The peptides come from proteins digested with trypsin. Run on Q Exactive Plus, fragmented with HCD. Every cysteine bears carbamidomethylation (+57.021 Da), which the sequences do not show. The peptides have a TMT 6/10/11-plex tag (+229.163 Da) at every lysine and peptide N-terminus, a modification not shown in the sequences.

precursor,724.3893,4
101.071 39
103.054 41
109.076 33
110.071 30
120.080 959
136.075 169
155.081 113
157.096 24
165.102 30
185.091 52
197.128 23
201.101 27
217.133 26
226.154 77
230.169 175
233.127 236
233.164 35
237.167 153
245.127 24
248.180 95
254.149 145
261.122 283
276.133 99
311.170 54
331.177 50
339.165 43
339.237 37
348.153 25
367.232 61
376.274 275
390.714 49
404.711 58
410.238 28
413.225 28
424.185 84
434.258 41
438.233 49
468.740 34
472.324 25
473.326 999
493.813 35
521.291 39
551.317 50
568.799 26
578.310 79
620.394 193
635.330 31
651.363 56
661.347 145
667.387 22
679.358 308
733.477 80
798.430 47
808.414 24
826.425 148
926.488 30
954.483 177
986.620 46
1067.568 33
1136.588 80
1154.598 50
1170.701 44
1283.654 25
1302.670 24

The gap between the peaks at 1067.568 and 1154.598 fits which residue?
The interval measures 87.030 and matches serine (S), residue mass 87.032.

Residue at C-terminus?
Lysine, i.e. K.

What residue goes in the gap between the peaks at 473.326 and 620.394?
With a residue mass of 147.068, phenylalanine (F) matches the gap of 147.068.

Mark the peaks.
376.274 [y1] | 473.326 [y2] | 237.167 [y2^2+] | 620.394 [y3] | 733.477 [y4] | 986.620 [y7] | 493.813 [y7^2+] | 1170.701 [y9] | 667.387 [y10^2+] | 434.258 [b2] | 521.291 [b3] | 578.310 [b4] | 679.358 [b5] | 826.425 [b6] | 954.483 [b7] | 1067.568 [b8] | 1154.598 [b9] | 661.347 [b5-18] | 808.414 [b6-18] | 1136.588 [b9-18] | 1283.654 [b10-18] | 651.363 [a5] | 798.430 [a6] | 926.488 [a7] | 155.081 [PG internal] | 157.096 [GV internal] | 185.091 [PS internal] | 217.133 [FP-28 internal] | 233.127 [PY-28 internal] | 245.127 [FP internal] | 254.149 [PGV internal] | 261.122 [PY internal] | 276.133 [FQ internal] | 339.165 [PSPG internal] | 348.153 [YPS internal] | 367.232 [PGVL internal] | 424.185 [PYY internal] | 438.233 [PSPGV internal] | 551.317 [PSPGVL internal] | 101.071 [imm(Q)] | 120.080 [imm(F)] | 136.075 [imm(Y)] | 230.169 [cleaved tag]

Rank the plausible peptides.
GFSGTFQLSFPYYPSPGVLFPK
Certainty: 0.99

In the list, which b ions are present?
b2, b3, b4, b5, b6, b7, b8 and b9.

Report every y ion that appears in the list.
y1, y2, y3, y4, y7, y9 and y10.

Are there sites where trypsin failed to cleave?
No missed sites.